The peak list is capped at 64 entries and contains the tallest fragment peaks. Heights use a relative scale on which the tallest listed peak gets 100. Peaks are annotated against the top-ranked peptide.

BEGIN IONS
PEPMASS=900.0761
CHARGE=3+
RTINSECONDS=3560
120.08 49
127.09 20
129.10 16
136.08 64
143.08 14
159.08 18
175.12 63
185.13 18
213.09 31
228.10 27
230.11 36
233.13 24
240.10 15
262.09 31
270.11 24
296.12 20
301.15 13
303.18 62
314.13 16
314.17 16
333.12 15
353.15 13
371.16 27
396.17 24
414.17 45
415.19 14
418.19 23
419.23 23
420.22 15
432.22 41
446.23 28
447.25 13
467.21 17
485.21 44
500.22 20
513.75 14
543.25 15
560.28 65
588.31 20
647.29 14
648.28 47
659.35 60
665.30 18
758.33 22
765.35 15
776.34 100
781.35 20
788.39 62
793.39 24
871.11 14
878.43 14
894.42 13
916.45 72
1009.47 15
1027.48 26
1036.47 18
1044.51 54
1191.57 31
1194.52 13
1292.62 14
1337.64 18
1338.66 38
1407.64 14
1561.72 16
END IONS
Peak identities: y_1+ +R (175.12), y_2+ +Q (303.18), y_3+ +E (432.22), y_4+ +Q (560.28), y_5+ +V (659.35), y_6+ +E (788.39), y_7+ +Q (916.45), y_8+ +Q (1044.51), y_9+ +F (1191.57), y_10+ +T (1292.62), y_11+ +D (1407.64), y_13+ +GP (1561.72), b_3+ +EFH (414.17), b_4+ +A (485.21), b_5+ +Y (648.28), b_6+ +Q (776.34), b_10+ (1194.52), y_4-NH3+ (543.25), y_8-NH3+ (1027.48), y_8-H2O++ (513.75), b_3-H2O+ (396.17), b_4-H2O+ (467.21), b_6-H2O+ (758.33), internal TG (159.08), internal PD (213.09), internal GPD (270.11), internal PDT-H2O (296.12), internal PDT (314.13), internal TGPD (371.16), internal HAYQ (500.22), immonium F (120.08), immonium Y (136.08)
Proposed peptide: EFHAYQPYTGPDTFQQEVQEQR
Estimated probability: 99%
Mods: none | Formula: C120H168N32O40 | Theoretical neutral mass: 2697.2096 Da | Error: -1.1 ppm | Bond coverage: 17 of 21 | Protein: protein-tyrosine-phosphatase (PTSG_01317, F2TZZ9) | Species: Salpingoeca rosetta | Residues whose order the peaks leave open: E1-H3, P7-T9

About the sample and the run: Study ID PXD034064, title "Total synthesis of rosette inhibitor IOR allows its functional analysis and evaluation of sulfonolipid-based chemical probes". Digestion enzyme: trypsin.